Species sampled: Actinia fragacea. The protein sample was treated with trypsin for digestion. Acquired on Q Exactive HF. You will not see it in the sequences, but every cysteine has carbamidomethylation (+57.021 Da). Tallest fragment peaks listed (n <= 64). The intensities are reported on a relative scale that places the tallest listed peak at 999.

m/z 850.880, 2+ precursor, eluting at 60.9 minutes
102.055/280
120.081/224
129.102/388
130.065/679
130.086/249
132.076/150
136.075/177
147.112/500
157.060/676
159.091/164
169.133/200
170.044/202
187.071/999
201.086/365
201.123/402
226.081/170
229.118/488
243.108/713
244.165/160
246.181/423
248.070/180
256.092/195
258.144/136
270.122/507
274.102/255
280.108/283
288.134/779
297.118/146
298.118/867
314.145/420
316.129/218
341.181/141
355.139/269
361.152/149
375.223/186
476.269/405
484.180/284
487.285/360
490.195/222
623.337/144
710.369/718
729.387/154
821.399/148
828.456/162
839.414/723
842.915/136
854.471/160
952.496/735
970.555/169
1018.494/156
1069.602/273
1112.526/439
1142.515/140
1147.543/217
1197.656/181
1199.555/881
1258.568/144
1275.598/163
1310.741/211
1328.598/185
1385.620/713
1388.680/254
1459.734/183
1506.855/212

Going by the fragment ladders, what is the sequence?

Precursor: m/z 850.880; charge: 2+; neutral mass: 1699.745 Da.

The y-ion series, read from the C-terminus, with a start of 19.018 (water plus a proton):
y1 147.112: +128.094 = K
y2 246.181: +99.069 = V
y3 375.223: +129.042 = E
y4 476.269: +101.046 = T
y5 623.337: +147.068 = F
y6 710.369: +87.032 = S
y7 839.414: +129.045 = E
y8 952.496: +113.082 = L/I
y9 1112.526: +160.030 = C(+57.02)
y10 1199.555: +87.029 = S
y11 1328.598: +129.043 = E
y12 1385.620: +57.022 = G
Difference between MH+ and the last y ion: 315.13 = a gap consistent with E + W

What the steps support is <gap 315.13>GESCLESFTEVK; they leave the rest open. I and L are not distinguished.

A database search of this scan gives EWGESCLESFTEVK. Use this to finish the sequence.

The gap of 315.13 is EW, calculated 315.122.
Peptide mass: 1699.740 Da (calculated).

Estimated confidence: high
Matched peaks: 187.07 int GE; 1199.56 y10; 298.12 b2-H2O; 288.13 a2; 952.50 y8; 839.41 y7; 710.37 y6; 1385.62 y12; 147.11 y1; 229.12 int EV; 1112.53 y9; 246.18 y2; 476.27 y4; 201.12 int EV-CO; 129.10 y1-H2O; 484.18 b4-H2O; 102.06 a1; 355.14 b3-H2O; 274.10 int GES; 130.09 y1-NH3; 120.08 F immonium; 490.20 int ESCL; 316.13 b2; 256.09 int GES-H2O; 375.22 y3; 1328.60 y11; 248.07 int SC; 159.09 W immonium; 361.15 int SCL; 821.40 y7-H2O; 623.34 y5